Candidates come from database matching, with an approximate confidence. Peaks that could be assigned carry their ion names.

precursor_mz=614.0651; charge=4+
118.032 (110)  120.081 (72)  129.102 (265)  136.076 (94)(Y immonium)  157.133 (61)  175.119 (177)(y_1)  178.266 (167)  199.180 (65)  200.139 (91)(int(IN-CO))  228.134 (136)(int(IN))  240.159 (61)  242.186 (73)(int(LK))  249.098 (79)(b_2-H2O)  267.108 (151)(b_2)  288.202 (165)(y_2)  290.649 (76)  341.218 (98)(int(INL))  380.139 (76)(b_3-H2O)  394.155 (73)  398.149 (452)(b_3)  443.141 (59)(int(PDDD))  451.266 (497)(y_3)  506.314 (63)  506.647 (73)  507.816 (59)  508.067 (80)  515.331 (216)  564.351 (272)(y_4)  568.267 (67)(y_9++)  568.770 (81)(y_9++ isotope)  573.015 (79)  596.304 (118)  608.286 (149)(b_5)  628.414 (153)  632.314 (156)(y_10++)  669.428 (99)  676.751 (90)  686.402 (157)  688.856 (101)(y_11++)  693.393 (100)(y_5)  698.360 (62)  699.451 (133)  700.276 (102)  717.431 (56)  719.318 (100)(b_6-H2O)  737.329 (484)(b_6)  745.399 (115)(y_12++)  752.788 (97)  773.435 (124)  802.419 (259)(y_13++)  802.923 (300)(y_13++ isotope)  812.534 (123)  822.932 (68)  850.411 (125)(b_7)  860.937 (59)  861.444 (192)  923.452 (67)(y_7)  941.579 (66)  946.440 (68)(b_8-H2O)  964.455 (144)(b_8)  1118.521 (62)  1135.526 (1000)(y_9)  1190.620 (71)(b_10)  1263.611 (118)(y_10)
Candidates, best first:
- EHMPIEINLLKPDDDELYLR, probability 0.99
Modified residues: none
Chemical formula: C109H173N27O35S
Explained intensity: 64%
Bond coverage: 15 of 19
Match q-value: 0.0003
Source protein: [Pyruvate dehydrogenase (acetyl-transferring)] kinase 1, mitochondrial (PKP1, P40530)
Position in protein: 282-301
Neutral mass: 2452.231 Da
Order not fixed by the main ion series: E1-H2, P4-I5, P12-D13

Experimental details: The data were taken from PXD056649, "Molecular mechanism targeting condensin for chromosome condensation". Origin (species): Saccharomyces cerevisiae. Sample conditions: material: recombinant full-length Sgo1 with condensin holo-complex; treatment: BS3 crosslinking; extract: gel band, GluC then trypsin digest. The digestion used trypsin. The measurements were made on Orbitrap Fusion Lumos.